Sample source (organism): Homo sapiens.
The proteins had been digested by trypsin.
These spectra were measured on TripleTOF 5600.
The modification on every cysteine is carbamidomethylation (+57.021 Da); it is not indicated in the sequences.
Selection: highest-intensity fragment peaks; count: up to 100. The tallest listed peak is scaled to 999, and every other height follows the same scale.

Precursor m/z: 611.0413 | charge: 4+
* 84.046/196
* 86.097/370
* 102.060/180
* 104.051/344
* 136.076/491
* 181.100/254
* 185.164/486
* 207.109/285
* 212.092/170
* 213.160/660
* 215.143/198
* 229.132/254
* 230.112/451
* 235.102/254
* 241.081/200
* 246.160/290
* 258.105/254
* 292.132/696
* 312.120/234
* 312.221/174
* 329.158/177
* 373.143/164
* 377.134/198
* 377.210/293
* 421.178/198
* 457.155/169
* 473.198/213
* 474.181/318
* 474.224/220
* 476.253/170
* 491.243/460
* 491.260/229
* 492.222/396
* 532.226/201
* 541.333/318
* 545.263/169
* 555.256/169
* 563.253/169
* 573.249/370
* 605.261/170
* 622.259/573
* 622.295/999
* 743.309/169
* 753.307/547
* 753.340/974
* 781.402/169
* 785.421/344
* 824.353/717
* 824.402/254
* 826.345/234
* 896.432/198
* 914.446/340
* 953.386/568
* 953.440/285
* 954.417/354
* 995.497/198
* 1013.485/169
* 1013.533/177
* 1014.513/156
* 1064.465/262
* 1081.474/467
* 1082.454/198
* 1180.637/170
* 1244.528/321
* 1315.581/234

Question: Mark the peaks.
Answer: 246.16: y2 +AR | 491.24: y4 +NM | 753.31: y6 +MM | 824.35: y7 +A | 953.39: y8 +E | 1081.47: y9 +Q | 1244.53: y10 +Y | 1315.58: y11 +A | 213.16: b2 +LV | 541.33: b5 +VTQ | 1013.53: b9 | 229.13: y2-NH3 | 605.26: y5-NH3 | 532.23: y9-H2O²⁺ | 995.50: b9-H2O | 185.16: a2 | 377.13: MMN internal | 476.25: LAYQ internal | 84.05: immonium E-H2O | 86.10: immonium L/I | 104.05: immonium M | 136.08: immonium Y

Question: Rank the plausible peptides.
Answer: LVVTQEDVELAYQEAMMNMAR
Conf.: secure

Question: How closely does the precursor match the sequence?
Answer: Calculated m/z 611.0432 implies an error of -3.1 ppm.

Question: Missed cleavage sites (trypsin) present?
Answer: No.

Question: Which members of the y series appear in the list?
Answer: y2, y4, y6, y7, y8, y9, y10 and y11.

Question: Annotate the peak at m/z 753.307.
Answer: It is y6 at m/z 753.307: the last 6 residues (MMNMAR), charge 1+.